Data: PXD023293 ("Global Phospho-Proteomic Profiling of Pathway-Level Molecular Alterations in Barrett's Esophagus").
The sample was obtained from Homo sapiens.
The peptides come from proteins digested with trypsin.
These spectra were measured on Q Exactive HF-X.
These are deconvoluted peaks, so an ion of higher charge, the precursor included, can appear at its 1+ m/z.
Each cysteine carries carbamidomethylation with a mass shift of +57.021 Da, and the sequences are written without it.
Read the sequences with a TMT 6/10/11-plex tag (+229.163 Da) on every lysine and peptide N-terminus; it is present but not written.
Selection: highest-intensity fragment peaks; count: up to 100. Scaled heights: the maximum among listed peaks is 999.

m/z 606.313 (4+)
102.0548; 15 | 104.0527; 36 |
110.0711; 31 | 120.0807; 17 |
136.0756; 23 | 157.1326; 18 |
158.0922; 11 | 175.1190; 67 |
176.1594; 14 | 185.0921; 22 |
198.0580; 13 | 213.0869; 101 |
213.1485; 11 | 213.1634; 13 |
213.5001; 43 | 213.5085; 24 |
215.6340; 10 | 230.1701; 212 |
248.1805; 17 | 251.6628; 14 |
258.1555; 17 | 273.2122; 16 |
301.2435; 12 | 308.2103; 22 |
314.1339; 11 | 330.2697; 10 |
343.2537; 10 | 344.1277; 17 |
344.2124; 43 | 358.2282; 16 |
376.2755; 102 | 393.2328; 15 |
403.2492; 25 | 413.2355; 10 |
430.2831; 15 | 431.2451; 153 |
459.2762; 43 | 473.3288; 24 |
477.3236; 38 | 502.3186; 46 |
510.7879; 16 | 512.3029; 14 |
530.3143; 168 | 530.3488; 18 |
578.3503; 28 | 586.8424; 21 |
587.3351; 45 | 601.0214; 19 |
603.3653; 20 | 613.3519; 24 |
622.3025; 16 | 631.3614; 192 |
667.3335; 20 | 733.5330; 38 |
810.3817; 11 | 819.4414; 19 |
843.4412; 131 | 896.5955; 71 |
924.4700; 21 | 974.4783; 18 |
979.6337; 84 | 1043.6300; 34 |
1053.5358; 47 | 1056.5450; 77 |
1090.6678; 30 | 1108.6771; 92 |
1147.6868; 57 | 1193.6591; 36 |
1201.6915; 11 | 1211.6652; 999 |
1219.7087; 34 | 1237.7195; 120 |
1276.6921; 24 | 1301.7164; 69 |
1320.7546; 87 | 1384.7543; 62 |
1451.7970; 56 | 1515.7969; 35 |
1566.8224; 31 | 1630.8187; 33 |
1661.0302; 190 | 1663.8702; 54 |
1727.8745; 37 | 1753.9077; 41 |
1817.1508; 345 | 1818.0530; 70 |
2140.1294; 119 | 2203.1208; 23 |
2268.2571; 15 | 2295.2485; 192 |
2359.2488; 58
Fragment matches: {"230.17": "whole tag", "631.36": "b4", "530.31": "b3", "431.25": "b2", "843.44": "b6", "1237.72": "y6-CH4SO", "376.28": "y1", "1108.68": "y5-CH4SO", "979.63": "y4-CH4SO", "896.60": "y3", "1301.72": "y6", "1384.75": "y7-CH4SO", "502.32": "a3", "344.21": "b1", "733.53": "y2", "1727.87": "y10-CH4SO", "104.05": "M immonium", "1515.80": "y8-CH4SO", "1043.63": "y4", "1630.82": "y9-CH4SO", "403.25": "a2", "613.35": "b4-H2O", "136.08": "Y immonium", "586.84": "y5²⁺", "603.37": "a4", "974.48": "b7", "344.13": "int. PDM", "102.05": "E immonium", "512.30": "b3-H2O", "314.13": "int. TPD", "413.24": "b2-H2O"}
Likeliest peptide: NSVTPDMM(ox)EEM(ox)YKK, 90%; NSVTPDM(ox)MEEM(ox)YKK, 5%
The site of the modification is ambiguous.
Modified residues: oxidation on M8 and oxidation on M11
Molecular formula: C95[13C]12H175N20[15N]3O33S3
Calculated mass: 2421.2198 Da
From protein: Large ribosomal subunit protein uL18 (RPL5, P46777)
Taxon: Homo sapiens
Precursor neutral mass: 2421.223 Da